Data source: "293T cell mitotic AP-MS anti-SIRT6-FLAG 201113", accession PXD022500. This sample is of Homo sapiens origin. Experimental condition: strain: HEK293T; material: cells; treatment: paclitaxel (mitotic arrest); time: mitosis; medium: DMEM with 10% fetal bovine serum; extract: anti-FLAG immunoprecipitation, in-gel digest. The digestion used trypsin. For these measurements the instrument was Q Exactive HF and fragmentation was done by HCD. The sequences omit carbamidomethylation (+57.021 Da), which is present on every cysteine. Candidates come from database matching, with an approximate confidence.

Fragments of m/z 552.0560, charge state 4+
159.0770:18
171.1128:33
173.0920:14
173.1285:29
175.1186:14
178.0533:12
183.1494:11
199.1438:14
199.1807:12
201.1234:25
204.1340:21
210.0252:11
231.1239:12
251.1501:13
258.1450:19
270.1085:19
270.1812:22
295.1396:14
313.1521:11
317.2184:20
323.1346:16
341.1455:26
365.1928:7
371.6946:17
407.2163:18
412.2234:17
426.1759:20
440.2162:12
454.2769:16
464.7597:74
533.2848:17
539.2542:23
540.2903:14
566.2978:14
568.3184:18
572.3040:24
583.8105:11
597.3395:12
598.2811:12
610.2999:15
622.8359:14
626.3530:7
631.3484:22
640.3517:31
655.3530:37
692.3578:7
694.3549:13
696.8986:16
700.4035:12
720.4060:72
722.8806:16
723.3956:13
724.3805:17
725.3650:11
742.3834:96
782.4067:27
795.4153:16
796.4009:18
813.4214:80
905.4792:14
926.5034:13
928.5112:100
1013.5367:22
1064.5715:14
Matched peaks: y2 204.13, SAV internal 258.15, y3 317.22, NHL internal 365.19, y7 2+ 371.69, y8 2+ 407.22, SSNH internal 426.18, y4 454.28, b10 2+ 540.29, y5 568.32, b6 572.30, b12-H2O 2+ 631.35, b12 2+ 640.35, y6 655.35, b13 2+ 696.90, b7 700.40, y7-H2O 724.38, y7-NH3 725.37, y7 742.38, y8-H2O 795.42, y8-NH3 796.40, y8 813.42, y9 926.50, y10 1013.54
Likeliest peptide: KSAVADKHELLSLASSNHLGK
Confidence in the match: firm
Modifications: none
Formula: C95H161N29O31
Cleavages seen: 12 of 20
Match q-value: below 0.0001
Protein: Eukaryotic translation initiation factor 3 subunit H (EIF3H, O15372)
Location: 221-241
Organism: Homo sapiens
Measured neutral mass: 2204.195 Da
Residues the ladder does not order: K1-D6, H8-L10, G20-K21